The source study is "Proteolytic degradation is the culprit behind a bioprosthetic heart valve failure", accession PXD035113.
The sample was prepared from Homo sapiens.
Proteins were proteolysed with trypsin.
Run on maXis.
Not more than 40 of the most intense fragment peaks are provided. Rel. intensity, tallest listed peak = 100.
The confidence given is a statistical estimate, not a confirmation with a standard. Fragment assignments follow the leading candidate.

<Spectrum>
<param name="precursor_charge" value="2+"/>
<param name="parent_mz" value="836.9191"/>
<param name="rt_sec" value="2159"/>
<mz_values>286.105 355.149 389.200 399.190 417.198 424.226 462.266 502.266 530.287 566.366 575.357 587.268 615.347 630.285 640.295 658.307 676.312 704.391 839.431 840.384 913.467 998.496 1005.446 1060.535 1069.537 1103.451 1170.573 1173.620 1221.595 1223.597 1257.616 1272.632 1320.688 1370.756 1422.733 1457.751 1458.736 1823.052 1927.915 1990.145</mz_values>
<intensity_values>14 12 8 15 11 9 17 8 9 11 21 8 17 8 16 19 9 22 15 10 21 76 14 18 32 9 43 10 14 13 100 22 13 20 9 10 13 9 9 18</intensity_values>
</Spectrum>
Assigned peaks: y4 at 462.27 | y5 +L at 575.36 | y6 +E at 704.39 | y8 +YM at 998.50 | y9 +A at 1069.54 | y10 +T at 1170.57 | y11 +S at 1257.62 | y13 +SI at 1457.75 | b3-NH3 at 286.11 | b4-NH3 at 399.19 | b6-NH3 at 587.27 | b7-NH3 at 658.31 | TSIS internal at 389.20 | ELSS internal at 417.20
Possible peptides:
  NTSISTAYMELSSLR (0.90)
Modified residues: none | Precursor mass error: +5.9 ppm | Bond coverage: 8 of 14 | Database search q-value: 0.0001 | Protein match: Immunoglobulin heavy variable 1-8 (IGHV1-8, P0DP01) | Position in protein: 92-106 | Species: Homo sapiens | Neutral mass: 1671.824 Da